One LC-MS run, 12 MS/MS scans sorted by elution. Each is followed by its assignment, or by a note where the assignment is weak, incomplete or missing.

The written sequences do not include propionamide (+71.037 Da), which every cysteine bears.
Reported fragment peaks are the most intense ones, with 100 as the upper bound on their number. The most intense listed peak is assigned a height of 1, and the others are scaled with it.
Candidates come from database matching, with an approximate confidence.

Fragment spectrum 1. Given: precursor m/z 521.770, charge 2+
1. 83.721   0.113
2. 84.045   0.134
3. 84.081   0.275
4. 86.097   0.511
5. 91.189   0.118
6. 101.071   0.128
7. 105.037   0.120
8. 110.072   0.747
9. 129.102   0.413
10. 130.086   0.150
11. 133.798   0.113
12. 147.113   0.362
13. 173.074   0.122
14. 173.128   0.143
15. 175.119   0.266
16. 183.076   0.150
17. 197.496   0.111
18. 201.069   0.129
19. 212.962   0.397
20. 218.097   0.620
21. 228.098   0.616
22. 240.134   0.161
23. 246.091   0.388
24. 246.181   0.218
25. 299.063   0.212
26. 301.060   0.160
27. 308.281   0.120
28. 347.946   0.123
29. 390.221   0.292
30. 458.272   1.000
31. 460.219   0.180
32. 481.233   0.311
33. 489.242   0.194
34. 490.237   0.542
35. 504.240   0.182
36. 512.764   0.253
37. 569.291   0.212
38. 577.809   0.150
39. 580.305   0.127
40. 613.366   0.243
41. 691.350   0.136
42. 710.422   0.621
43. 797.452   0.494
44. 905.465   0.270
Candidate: ACSPPQAVAK - 0.90
Interpreted peaks: 147.113 y1; 613.366 y6; 710.422 y7; 797.452 y8; 246.091 b2; 129.102 y1-H2O; 130.086 y1-NH3; 390.221 y8-H2O²⁺; 218.097 a2; 512.764 precursor-H2O²⁺; 84.045 Q-NH3 immonium; 84.081 K-NH3 immonium; 101.071 Q immonium

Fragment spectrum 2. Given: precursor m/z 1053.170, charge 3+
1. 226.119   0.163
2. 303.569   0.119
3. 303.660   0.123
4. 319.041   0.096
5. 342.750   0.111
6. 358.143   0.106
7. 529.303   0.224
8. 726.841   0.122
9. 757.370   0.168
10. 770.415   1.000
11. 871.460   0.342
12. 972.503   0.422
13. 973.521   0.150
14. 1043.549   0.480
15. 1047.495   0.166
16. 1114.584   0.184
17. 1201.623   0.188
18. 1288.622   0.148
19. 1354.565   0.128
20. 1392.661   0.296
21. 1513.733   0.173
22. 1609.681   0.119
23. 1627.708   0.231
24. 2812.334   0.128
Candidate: QVM[Oxidation]GPLGTGFHGNTGSSPQSSAATTPGSPSLGR - 0.90
Interpreted peaks: 529.303 y5; 770.415 y8; 871.460 y9; 972.503 y10; 1043.549 y11; 1114.584 y12; 1201.623 y13; 1513.733 y16; 757.370 y16²⁺; 358.143 b3-NH3; 726.841 b15-H2O²⁺; 1627.708 b17-NH3; 1047.495 precursor-NH3³⁺; 226.119 PQ internal

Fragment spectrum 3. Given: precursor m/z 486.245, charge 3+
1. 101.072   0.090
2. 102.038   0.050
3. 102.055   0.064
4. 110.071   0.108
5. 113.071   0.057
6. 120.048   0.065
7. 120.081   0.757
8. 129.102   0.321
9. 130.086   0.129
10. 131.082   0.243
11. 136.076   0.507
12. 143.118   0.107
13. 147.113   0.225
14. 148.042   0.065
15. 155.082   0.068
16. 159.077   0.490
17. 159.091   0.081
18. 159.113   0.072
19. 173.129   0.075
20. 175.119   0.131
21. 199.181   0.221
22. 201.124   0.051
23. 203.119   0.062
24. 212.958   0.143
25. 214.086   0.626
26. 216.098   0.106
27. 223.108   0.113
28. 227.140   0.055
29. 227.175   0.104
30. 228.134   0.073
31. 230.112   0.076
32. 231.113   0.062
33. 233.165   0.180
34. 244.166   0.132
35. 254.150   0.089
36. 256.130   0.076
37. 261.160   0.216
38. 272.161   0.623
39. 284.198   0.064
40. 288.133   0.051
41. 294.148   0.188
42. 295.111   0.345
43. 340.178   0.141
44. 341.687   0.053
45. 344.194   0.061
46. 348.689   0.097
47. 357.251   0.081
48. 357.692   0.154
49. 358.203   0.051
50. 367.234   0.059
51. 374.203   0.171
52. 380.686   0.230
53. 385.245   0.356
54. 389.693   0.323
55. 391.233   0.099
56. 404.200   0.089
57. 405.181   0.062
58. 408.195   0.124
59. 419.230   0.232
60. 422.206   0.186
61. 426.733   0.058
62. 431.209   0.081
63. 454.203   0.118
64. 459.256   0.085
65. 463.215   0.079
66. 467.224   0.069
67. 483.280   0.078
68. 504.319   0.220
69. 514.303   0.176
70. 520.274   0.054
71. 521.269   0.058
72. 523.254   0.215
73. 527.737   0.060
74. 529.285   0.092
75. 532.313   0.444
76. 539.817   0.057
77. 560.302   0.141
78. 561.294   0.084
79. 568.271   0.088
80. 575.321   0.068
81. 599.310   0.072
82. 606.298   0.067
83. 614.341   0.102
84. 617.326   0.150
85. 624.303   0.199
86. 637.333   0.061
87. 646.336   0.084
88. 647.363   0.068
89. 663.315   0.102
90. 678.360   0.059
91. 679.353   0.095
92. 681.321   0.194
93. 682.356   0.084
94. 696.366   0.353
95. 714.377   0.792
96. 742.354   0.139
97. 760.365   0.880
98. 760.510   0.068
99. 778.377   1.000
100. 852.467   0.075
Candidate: TGIIFM[Oxidation]PGTTQM[Oxidation]K - 0.99
Interpreted peaks: 147.113 y1; 294.148 y2; 422.206 y3; 523.254 y4; 624.303 y5; 681.321 y6; 778.377 y7; 389.693 y7²⁺; 463.215 y8²⁺; 159.077 b2; 272.161 b3; 385.245 b4; 532.313 b5; 679.353 b6; 129.102 y1-H2O; 130.086 y1-NH3; 404.200 y3-H2O; 405.181 y3-NH3; 459.256 y4-CH4SO; 560.302 y5-CH4SO; 606.298 y5-H2O; 617.326 y6-CH4SO; 663.315 y6-H2O; 714.377 y7-CH4SO; 760.365 y7-H2O; 357.692 y7-CH4SO²⁺; 380.686 y7-H2O²⁺; 431.209 y8-CH4SO²⁺; 454.203 y8-H2O²⁺; 527.737 y9-H2O²⁺; 254.150 b3-H2O; 367.234 b4-H2O; 514.303 b5-H2O; 131.082 a2; 244.166 a3; 357.251 a4; 504.319 a5; 155.082 PG internal; 199.181 II-CO internal; 227.175 II internal; 230.112 TQ internal; 233.165 IF-CO internal; 256.130 PGT internal; 261.160 IF internal; 284.198 GII internal; 295.111 FM[Oxidation] internal; 408.195 IFM[Oxidation] internal; 101.072 Q immonium; 120.081 F immonium

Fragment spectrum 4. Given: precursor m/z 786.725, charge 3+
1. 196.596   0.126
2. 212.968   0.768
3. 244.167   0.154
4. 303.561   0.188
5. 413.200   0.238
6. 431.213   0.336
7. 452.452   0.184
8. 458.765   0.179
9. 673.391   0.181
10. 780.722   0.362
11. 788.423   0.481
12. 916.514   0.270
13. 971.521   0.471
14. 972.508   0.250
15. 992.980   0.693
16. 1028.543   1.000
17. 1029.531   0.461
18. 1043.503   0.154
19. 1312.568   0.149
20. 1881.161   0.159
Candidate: KGSTPGYSATEDTFKDTANLVR - 0.60; else another sequence or form - 0.40
Interpreted peaks: 673.391 y6; 788.423 y7; 916.514 y8; 458.765 y8²⁺; 992.980 y18²⁺; 1043.503 y19²⁺; 780.722 precursor-H2O³⁺

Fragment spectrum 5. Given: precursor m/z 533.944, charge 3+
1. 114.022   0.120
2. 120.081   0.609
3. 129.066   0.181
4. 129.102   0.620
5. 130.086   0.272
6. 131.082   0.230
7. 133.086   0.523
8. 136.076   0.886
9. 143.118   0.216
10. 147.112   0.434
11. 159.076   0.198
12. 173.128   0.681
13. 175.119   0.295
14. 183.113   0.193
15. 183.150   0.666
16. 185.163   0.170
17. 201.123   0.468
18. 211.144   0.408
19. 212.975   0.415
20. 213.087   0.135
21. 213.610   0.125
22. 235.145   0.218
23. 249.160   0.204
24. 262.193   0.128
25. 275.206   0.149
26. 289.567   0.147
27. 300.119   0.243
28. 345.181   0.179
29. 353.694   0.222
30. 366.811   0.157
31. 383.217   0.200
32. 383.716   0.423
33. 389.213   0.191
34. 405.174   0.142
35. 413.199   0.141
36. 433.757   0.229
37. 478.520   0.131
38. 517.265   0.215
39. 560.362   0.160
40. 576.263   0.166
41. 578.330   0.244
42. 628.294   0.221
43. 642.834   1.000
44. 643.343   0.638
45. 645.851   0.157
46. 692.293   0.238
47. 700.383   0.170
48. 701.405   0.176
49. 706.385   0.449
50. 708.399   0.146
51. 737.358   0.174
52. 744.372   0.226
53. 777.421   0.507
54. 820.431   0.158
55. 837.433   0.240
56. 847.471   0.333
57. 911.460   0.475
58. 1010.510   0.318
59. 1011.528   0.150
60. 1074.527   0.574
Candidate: ISDPLYFM[Oxidation]DNLKK - 0.99
Interpreted peaks: 147.112 y1; 275.206 y2; 911.460 y7; 1074.527 y8; 642.834 y10²⁺; 201.123 b2; 413.199 b4; 129.102 y1-H2O; 130.086 y1-NH3; 183.113 b2-H2O; 173.128 a2; 300.119 SDP internal; 120.081 F immonium; 136.076 Y immonium

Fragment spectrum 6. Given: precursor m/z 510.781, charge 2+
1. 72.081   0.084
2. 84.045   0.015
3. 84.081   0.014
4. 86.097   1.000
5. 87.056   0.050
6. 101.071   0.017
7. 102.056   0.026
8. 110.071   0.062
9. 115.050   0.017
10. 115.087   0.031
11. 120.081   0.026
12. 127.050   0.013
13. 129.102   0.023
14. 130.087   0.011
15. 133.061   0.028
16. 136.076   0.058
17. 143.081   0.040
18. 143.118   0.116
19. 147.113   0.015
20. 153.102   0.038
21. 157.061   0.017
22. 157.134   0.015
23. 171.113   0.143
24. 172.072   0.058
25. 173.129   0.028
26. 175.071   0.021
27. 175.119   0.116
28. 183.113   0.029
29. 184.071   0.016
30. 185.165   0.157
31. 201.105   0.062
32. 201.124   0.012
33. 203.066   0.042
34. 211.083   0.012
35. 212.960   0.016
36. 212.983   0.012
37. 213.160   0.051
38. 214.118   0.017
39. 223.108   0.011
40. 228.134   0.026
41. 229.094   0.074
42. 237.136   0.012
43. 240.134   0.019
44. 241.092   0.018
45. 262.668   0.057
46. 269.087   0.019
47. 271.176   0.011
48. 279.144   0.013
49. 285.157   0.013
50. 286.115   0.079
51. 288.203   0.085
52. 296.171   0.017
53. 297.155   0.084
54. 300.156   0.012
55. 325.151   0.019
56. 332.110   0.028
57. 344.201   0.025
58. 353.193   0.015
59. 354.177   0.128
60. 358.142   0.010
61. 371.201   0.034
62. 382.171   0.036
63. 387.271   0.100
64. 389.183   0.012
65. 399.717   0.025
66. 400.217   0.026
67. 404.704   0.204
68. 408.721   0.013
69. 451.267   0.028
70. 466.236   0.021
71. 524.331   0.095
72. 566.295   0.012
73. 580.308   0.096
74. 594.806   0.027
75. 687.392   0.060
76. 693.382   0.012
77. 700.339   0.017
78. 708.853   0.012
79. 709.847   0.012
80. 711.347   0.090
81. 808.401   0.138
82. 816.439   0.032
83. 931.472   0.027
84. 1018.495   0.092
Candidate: VLPMEYLR - 0.99
Interpreted peaks: 175.119 y1; 288.203 y2; 451.267 y3; 580.308 y4; 711.347 y5; 808.401 y6; 404.704 y6²⁺; 213.160 b2; 271.176 y2-NH3; 185.165 a2; 358.142 PME internal; 72.081 V immonium; 84.045 E-H2O immonium; 86.097 L/I immonium; 102.056 E immonium; 136.076 Y immonium

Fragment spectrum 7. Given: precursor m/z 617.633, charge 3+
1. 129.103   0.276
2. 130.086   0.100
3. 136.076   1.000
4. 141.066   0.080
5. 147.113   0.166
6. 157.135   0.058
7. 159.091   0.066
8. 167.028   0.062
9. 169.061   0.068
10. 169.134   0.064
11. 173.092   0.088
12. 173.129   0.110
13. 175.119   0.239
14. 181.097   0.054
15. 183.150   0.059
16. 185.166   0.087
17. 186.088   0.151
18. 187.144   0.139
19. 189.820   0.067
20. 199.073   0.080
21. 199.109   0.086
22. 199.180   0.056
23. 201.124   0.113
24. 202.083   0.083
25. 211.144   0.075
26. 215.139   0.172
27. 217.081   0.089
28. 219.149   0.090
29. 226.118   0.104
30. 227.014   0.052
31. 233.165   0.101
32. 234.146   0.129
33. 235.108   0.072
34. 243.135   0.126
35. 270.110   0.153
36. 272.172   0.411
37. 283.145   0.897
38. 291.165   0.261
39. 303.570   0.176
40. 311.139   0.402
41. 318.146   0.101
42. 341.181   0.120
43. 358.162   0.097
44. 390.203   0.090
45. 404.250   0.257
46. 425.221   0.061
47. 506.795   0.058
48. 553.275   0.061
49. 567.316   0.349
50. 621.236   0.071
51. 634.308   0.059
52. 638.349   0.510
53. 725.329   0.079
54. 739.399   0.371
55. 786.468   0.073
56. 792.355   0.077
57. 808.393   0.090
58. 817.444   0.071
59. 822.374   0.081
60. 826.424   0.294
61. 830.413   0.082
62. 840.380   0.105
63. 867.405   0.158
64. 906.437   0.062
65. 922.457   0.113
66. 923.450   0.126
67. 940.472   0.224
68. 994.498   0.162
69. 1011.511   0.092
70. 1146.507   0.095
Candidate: YFLEDTAANSTAYLGSK - 0.99
Interpreted peaks: 147.113 y1; 234.146 y2; 291.165 y3; 404.250 y4; 567.316 y5; 638.349 y6; 739.399 y7; 826.424 y8; 940.472 y9; 1011.511 y10; 311.139 b2; 553.275 b4; 840.380 b7; 129.103 y1-H2O; 130.086 y1-NH3; 922.457 y9-H2O; 923.450 y9-NH3; 994.498 y10-NH3; 822.374 b7-H2O; 283.145 a2; 173.092 TA internal; 186.088 AN internal; 199.073 DT-H2O internal; 202.083 NS internal; 215.139 LE-CO internal; 217.081 DT internal; 235.108 AY internal; 243.135 LE internal; 358.162 LED internal; 390.203 FLE internal; 136.076 Y immonium

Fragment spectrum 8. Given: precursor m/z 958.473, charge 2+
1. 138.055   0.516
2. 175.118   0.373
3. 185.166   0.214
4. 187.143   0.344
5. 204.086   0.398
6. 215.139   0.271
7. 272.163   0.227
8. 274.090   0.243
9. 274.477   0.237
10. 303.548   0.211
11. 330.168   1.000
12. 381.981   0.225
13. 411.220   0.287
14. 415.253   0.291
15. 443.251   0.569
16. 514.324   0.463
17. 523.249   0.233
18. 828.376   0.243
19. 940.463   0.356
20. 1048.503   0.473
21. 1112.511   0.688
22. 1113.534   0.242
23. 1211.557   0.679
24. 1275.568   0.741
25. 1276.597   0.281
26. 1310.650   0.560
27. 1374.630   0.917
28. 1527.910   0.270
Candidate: TIDLVVYGDVNGFSAM[Oxidation]AK - 0.90
Interpreted peaks: 523.249 y5; 940.463 y9; 1112.511 y11; 1275.568 y12; 1374.630 y13; 215.139 b2; 330.168 b3; 443.251 b4; 1048.503 y11-CH4SO; 187.143 a2; 415.253 a4

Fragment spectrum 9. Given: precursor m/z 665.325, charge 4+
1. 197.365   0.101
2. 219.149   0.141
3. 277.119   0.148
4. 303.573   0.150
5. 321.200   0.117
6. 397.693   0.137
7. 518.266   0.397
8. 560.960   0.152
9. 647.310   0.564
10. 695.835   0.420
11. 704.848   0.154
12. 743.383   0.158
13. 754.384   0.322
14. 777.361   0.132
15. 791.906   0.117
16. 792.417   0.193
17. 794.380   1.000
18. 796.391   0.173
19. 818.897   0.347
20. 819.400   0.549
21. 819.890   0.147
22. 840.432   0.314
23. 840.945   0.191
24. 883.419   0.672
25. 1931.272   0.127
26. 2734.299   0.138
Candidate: TLLHDTDAGHLSFVEEVFENQTR - 0.90
Interpreted peaks: 518.266 y4; 647.310 y5; 794.380 y6; 397.693 y6²⁺; 796.391 b7; 704.848 b13²⁺; 754.384 b14²⁺; 818.897 b15²⁺; 883.419 b16²⁺; 777.361 y6-NH3; 695.835 b13-H2O²⁺; 277.119 FE internal; 819.400 b15²⁺ iso1

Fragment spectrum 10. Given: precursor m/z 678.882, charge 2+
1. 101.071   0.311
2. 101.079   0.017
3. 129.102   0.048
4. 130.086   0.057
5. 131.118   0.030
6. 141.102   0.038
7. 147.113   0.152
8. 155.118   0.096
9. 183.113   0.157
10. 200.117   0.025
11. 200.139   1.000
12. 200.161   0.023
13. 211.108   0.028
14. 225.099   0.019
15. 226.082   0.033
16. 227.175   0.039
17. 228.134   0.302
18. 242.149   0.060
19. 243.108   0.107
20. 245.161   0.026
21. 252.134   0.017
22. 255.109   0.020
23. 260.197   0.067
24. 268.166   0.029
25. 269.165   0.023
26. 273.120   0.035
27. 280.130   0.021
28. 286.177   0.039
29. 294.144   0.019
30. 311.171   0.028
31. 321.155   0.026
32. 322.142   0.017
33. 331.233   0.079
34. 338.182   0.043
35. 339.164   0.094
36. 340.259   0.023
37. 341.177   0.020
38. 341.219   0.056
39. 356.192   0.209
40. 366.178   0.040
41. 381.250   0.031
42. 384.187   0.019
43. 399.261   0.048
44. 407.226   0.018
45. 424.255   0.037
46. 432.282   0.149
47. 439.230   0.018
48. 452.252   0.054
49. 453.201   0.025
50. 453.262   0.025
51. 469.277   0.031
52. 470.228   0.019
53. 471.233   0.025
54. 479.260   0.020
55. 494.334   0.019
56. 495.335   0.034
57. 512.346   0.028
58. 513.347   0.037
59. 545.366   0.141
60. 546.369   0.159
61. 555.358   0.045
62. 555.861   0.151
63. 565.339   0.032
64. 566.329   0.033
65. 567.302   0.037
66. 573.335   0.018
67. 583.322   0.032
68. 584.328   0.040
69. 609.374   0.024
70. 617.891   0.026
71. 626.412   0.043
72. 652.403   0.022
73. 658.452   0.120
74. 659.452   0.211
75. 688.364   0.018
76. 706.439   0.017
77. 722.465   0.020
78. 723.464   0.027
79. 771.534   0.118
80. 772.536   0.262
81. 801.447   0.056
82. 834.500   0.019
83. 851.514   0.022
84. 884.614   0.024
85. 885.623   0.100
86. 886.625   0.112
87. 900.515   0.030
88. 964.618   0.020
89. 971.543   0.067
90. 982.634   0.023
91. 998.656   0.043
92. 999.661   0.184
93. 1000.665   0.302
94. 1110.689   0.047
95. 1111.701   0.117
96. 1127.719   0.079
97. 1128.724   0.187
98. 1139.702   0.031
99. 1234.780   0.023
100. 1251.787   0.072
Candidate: GNTLAVLDVLEGR - 0.90
Interpreted peaks: 573.335 y5; 688.364 y6; 801.447 y7; 900.515 y8; 971.543 y9; 273.120 b3; 255.109 b3-H2O; 439.230 b5-H2O
Probable second peptide in the scan: NLQNLLILTAIK [z=2] - 147.113 y1; 228.134 b2; 260.197 y2; 331.233 y3; 356.192 b3; 432.282 y4; 545.366 y5; 583.322 b5; 658.452 y6; 771.534 y7; 884.614 y8; 998.656 y9

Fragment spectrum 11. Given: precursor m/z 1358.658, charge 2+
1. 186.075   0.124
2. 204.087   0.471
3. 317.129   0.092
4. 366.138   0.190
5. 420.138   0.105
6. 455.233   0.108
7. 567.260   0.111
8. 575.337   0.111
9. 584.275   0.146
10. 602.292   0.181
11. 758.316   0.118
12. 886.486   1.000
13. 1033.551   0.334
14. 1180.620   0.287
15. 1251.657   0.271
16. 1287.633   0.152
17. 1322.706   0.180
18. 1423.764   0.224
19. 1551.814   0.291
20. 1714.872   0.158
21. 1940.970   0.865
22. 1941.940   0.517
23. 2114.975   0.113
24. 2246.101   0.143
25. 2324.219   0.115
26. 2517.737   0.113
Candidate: ATIANMCPEYGATAAFFPVDEVSIK - 0.90
Interpreted peaks: 575.337 y5; 886.486 y8; 1033.551 y9; 1180.620 y10; 1251.657 y11; 1322.706 y12; 1423.764 y13; 1551.814 y15; 1714.872 y16; 1940.970 y18; 2114.975 y19; 602.292 b6; 584.275 b6-H2O; 317.129 ANM internal; 420.138 NMC internal

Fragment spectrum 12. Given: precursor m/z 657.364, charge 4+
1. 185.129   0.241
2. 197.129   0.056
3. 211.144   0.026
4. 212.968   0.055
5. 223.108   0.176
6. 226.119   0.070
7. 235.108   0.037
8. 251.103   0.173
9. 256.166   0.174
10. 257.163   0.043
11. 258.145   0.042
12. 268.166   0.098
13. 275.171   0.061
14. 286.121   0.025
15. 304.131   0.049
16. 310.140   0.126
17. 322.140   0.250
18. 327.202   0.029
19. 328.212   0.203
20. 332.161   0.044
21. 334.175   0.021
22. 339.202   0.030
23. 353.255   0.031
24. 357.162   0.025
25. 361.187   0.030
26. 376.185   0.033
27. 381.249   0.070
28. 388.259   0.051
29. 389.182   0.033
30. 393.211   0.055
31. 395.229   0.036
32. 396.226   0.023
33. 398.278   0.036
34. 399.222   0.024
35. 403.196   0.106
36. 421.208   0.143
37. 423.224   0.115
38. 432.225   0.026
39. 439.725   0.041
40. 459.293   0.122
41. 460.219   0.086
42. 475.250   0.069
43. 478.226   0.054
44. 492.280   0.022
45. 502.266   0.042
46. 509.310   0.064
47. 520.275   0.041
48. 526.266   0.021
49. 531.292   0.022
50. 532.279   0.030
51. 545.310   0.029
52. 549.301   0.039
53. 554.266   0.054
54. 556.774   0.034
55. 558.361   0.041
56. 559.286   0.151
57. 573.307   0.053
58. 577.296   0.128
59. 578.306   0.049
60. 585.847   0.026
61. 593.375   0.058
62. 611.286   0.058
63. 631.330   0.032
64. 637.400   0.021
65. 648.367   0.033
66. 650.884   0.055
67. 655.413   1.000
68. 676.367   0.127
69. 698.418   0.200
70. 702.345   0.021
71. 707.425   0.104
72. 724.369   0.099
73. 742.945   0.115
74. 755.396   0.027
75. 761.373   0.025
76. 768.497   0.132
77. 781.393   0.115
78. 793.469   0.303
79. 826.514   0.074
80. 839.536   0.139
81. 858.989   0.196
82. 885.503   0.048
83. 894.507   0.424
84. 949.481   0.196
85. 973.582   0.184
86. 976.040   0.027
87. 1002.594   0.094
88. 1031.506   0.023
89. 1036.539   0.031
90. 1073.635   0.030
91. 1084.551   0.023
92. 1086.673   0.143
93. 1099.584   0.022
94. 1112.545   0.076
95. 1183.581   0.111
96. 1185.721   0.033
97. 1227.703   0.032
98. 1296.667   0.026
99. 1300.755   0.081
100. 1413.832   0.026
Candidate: SYAVVGVPPDIMGIGPAYAIPVALQK - 0.99
Interpreted peaks: 275.171 y2; 388.259 y3; 459.293 y4; 558.361 y5; 655.413 y6; 328.212 y6²⁺; 768.497 y7; 839.536 y8; 1002.594 y9; 1073.635 y10; 585.847 y11²⁺; 1227.703 y12; 976.040 y19²⁺; 251.103 b2; 322.140 b3; 421.208 b4; 520.275 b5; 577.296 b6; 676.367 b7; 257.163 y2-H2O; 258.145 y2-NH3; 304.131 b3-H2O; 403.196 b4-H2O; 502.266 b5-H2O; 559.286 b6-H2O; 223.108 a2; 393.211 a4; 492.280 a5; 549.301 a6; 648.367 a7; 226.119 GPA internal; 268.166 IGP internal; 310.140 PPD internal; 327.202 AVVG internal; 332.161 PAY internal; 334.175 YAV internal; 339.202 IGPA internal; 381.249 AIPV internal; 389.182 GPAY internal; 423.224 PPDI internal; 509.310 PVALQ internal; 554.266 PPDIM internal; 611.286 PPDIMG internal
Probable second peptide in the scan: ALAMTALDVIFKPELLAR [z=3] - 185.129 b2; 256.166 b3; 698.418 y6; 826.514 y7; 973.582 y8; 1086.673 y9; 1300.755 y11

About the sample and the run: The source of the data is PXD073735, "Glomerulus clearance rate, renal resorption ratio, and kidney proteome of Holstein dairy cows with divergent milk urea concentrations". The sample material stems from Bos taurus. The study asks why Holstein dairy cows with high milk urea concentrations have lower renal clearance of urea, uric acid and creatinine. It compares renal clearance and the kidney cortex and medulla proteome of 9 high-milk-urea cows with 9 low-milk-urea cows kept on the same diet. Conditions of this sample: strain: German Holstein; material: kidney cortex and medulla; medium: total mixed ration, 15% crude protein. The sample was digested using trypsin. Instrument = Q Exactive HF.